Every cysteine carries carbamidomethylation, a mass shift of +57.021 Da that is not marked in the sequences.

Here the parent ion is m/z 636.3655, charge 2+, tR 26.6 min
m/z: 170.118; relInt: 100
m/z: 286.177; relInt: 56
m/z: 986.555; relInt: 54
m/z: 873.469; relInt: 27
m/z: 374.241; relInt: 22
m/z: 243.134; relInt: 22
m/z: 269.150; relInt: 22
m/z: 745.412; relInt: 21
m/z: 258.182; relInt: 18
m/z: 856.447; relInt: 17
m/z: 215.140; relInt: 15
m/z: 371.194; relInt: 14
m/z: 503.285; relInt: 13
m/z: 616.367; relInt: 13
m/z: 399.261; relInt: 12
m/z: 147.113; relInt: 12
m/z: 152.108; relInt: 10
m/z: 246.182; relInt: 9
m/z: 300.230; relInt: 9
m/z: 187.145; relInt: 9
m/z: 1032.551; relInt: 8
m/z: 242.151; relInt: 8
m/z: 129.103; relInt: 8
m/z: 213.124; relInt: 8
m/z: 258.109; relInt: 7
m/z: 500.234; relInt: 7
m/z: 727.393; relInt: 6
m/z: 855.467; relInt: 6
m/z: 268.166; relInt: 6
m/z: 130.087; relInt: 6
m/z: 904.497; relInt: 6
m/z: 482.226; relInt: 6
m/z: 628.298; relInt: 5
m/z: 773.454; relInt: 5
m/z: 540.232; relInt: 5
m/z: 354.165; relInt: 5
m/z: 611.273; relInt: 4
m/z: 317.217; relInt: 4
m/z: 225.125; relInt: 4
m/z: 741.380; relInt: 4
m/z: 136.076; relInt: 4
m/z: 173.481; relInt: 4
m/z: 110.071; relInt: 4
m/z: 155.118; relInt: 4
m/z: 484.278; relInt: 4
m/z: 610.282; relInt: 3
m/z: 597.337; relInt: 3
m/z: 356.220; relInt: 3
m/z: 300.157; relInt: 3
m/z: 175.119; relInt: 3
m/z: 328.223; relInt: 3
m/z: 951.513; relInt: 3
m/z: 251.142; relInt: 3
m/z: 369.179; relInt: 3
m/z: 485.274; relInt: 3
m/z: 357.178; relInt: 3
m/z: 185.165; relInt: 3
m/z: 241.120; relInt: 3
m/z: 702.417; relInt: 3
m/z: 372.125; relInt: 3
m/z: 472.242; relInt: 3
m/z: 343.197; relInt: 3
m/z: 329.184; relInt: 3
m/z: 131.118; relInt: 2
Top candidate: AK(hib)LQELEGAVK
How sure: highly likely, 90%
Mods: hydroxyisobutyrylation on K2 | Calculated mass: 1270.7133 Da | Precursor mass error: +2.5 ppm | Intensity explained: 65% | Bond coverage: 9 of 10 | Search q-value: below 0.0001 | Measured neutral mass: 1270.716 Da | Stretches of unproven order: A1-K2
Matched peaks:
m/z: 170.118; relInt: 100; label: ?
m/z: 286.177; relInt: 56; label: b2
m/z: 986.555; relInt: 54; label: y9
m/z: 873.469; relInt: 27; label: y8
m/z: 374.241; relInt: 22; label: y4
m/z: 243.134; relInt: 22; label: internal EL
m/z: 269.150; relInt: 22; label: b2-NH3
m/z: 745.412; relInt: 21; label: y7
m/z: 258.182; relInt: 18; label: a2
m/z: 856.447; relInt: 17; label: y8-NH3
m/z: 215.140; relInt: 15; label: internal EL-CO
m/z: 371.194; relInt: 14; label: internal LQE
m/z: 503.285; relInt: 13; label: y5
m/z: 616.367; relInt: 13; label: y6
m/z: 399.261; relInt: 12; label: b3
m/z: 147.113; relInt: 12; label: y1
m/z: 152.108; relInt: 10; label: ?
m/z: 246.182; relInt: 9; label: y2
m/z: 300.230; relInt: 9; label: internal K(hib)L-CO
m/z: 187.145; relInt: 9; label: ?
m/z: 1032.551; relInt: 8; label: ?
m/z: 242.151; relInt: 8; label: internal LQ
m/z: 129.103; relInt: 8; label: y1-H2O
m/z: 213.124; relInt: 8; label: ?
m/z: 258.109; relInt: 7; label: internal QE
m/z: 500.234; relInt: 7; label: internal QELE
m/z: 727.393; relInt: 6; label: y7-H2O
m/z: 855.467; relInt: 6; label: y8-H2O
m/z: 268.166; relInt: 6; label: b2-H2O
m/z: 130.087; relInt: 6; label: y1-NH3
m/z: 904.497; relInt: 6; label: ?
m/z: 482.226; relInt: 6; label: ?
m/z: 628.298; relInt: 5; label: ?
m/z: 773.454; relInt: 5; label: ?
m/z: 540.232; relInt: 5; label: ?
m/z: 354.165; relInt: 5; label: ?
m/z: 611.273; relInt: 4; label: ?
m/z: 317.217; relInt: 4; label: y3
m/z: 225.125; relInt: 4; label: internal EL-H2O
m/z: 741.380; relInt: 4; label: ?
m/z: 136.076; relInt: 4; label: ?
m/z: 173.481; relInt: 4; label: ?
m/z: 110.071; relInt: 4; label: ?
m/z: 155.118; relInt: 4; label: ?
m/z: 484.278; relInt: 4; label: internal LQEL
m/z: 610.282; relInt: 3; label: ?
m/z: 597.337; relInt: 3; label: ?
m/z: 356.220; relInt: 3; label: ?
m/z: 300.157; relInt: 3; label: internal LEG
m/z: 175.119; relInt: 3; label: ?
m/z: 328.223; relInt: 3; label: internal K(hib)L
m/z: 951.513; relInt: 3; label: ?
m/z: 251.142; relInt: 3; label: ?
m/z: 369.179; relInt: 3; label: ?
m/z: 485.274; relInt: 3; label: y5-H2O
m/z: 357.178; relInt: 3; label: internal EGAV
m/z: 185.165; relInt: 3; label: ?
m/z: 241.120; relInt: 3; label: ?
m/z: 702.417; relInt: 3; label: ?
m/z: 372.125; relInt: 3; label: ?
m/z: 472.242; relInt: 3; label: ?
m/z: 343.197; relInt: 3; label: ?
m/z: 329.184; relInt: 3; label: ?
m/z: 131.118; relInt: 2; label: ?

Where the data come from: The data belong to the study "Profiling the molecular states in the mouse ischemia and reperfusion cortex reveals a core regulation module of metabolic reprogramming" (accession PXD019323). The material is from Mus musculus. Cleavage enzyme: trypsin. Acquisition details: instrument Q Exactive Plus, fragmentation HCD.